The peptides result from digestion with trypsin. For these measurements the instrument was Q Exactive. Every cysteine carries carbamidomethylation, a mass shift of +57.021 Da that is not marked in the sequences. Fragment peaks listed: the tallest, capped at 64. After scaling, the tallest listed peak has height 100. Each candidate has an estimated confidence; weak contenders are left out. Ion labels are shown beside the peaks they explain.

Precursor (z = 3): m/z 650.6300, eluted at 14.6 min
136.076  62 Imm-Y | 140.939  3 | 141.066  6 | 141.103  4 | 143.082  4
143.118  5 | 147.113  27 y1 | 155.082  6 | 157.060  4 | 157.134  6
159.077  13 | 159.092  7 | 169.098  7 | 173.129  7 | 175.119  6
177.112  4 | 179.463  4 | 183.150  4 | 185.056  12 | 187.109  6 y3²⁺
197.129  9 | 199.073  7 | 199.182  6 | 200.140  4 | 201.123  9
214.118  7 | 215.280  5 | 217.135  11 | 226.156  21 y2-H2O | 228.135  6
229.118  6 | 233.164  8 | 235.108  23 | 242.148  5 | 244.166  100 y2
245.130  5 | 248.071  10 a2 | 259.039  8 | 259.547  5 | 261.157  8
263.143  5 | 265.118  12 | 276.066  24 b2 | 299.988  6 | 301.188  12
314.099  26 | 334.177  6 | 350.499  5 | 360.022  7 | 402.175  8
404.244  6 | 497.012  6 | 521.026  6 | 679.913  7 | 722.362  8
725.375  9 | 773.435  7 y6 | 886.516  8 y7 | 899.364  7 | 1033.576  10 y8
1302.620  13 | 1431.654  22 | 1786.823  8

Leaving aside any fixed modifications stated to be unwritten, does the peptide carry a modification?
No, none.

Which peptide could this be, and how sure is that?
DCEYSFDFIRFPEPK (99%)

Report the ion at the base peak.
Peak m/z 244.166 -> y2: the last 2 residues (PK), charge 1+.